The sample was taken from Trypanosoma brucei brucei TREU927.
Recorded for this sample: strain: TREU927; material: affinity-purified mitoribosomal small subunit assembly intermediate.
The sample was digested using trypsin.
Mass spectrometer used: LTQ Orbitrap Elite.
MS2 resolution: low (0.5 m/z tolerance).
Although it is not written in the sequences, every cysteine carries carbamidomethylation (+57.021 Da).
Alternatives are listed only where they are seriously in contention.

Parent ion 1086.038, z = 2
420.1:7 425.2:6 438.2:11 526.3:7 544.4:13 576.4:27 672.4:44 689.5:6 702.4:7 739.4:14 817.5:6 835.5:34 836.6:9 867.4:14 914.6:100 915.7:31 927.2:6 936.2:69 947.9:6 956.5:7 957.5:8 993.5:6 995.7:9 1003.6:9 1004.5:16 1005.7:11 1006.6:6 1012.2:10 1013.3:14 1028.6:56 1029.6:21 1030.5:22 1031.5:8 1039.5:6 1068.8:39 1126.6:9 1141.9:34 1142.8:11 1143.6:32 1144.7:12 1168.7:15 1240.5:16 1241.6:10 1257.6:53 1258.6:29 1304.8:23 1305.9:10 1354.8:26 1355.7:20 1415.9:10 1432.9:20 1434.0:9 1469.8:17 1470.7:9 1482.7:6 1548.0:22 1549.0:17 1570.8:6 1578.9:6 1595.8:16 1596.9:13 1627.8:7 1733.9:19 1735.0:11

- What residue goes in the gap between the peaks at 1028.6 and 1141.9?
  The distance between the peaks is 113.3, which fits the residue mass of leucine or isoleucine (L/I), 113.1.

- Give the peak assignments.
  - 420.1: b3-18
- 438.2: b3
- 576.4: y5
- 689.5: y6
- 739.4: b5
- 817.5: y7
- 867.4: b6
- 914.6: y8
- 915.7: y8 M+1
- 927.2: y15-18^2+
- 936.2: y15^2+
- 956.5: b15^2+
- 1028.6: y9
- 1029.6: y9 M+1
- 1030.5: b7
- 1031.5: b7 M+1
- 1126.6: b8-17
- 1141.9: y10
- 1142.8: y10 M+1
- 1143.6: b8
- 1144.7: b8 M+1
- 1240.5: b9-17
- 1241.6: b9-17 M+1
- 1257.6: b9
- 1258.6: b9 M+1
- 1304.8: y11
- 1305.9: y11 M+1
- 1354.8: b10
- 1355.7: b10 M+1
- 1415.9: y12-17
- 1432.9: y12
- 1434.0: y12 M+1
- 1482.7: b11
- 1548.0: y13
- 1549.0: y13 M+1
- 1578.9: b12-17
- 1595.8: b12
- 1596.9: b12 M+1
- 1733.9: y14
- 1735.0: y14 M+1

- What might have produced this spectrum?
  - WNHWDQYLNPQITQSIK [99%]

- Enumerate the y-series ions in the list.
  y5, y6, y7, y8, y9, y10, y11, y12, y13, y14 and y15.

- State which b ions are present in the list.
  b3, b5, b6, b7, b8, b9, b10, b11, b12 and b15.

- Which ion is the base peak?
  At m/z 914.6 the ion is y8, which denotes the last 8 residues (PQITQSIK), charge 1+.

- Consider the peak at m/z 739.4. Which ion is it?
  Peak at m/z 739.4, assigned b5: the first 5 residues (WNHWD), charge 1+.